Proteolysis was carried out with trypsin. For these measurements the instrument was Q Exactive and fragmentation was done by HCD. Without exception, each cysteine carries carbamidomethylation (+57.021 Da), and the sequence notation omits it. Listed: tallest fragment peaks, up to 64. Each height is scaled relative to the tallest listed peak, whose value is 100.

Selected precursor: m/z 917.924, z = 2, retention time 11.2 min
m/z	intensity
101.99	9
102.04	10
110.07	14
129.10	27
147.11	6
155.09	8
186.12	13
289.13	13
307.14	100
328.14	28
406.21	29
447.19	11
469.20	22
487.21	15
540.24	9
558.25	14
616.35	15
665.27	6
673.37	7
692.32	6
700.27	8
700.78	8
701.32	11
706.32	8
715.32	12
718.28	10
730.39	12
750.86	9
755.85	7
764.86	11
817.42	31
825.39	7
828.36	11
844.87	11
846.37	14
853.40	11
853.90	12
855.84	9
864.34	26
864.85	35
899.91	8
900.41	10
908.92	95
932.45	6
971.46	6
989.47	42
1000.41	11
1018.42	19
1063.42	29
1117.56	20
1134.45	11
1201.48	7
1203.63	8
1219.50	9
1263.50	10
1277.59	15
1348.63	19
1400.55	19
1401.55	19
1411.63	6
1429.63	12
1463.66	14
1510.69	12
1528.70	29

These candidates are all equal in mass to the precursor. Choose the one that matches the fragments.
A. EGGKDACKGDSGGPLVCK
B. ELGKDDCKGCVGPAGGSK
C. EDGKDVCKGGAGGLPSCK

A, i.e. EGGKDACKGDSGGPLVCK. How many b and y ions does each candidate match? 25 for A, 3 for B and 6 for C.

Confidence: firm, 99%
Peak assignments: 129.10 y1-H2O | 147.11 y1 | 186.12 int. GK | 289.13 y2-H2O | 307.14 y2 | 406.21 y3 | 469.20 b5-H2O | 487.21 b5 | 540.24 b6-H2O | 558.25 b6 | 616.35 y5 | 673.37 y6 | 700.27 b7-H2O | 706.32 b15-H2O²⁺ | 715.32 b15²⁺ | 718.28 b7 | 730.39 y7 | 755.85 b16-H2O²⁺ | 764.86 b16²⁺ | 817.42 y8 | 828.36 b8-H2O | 844.87 b17²⁺ | 846.37 b8 | 853.40 y17²⁺ | 853.90 y17²⁺ isotope | 908.92 prec-H2O²⁺ | 932.45 y9 | 971.46 y10-H2O | 989.47 y10 | 1000.41 b10-H2O | 1018.42 b10 | 1117.56 y11 | 1201.48 b13-H2O | 1219.50 b13 | 1277.59 y12 | 1348.63 y13 | 1411.63 b15-H2O | 1429.63 b15 | 1463.66 y14 | 1510.69 b16-H2O | 1528.70 b16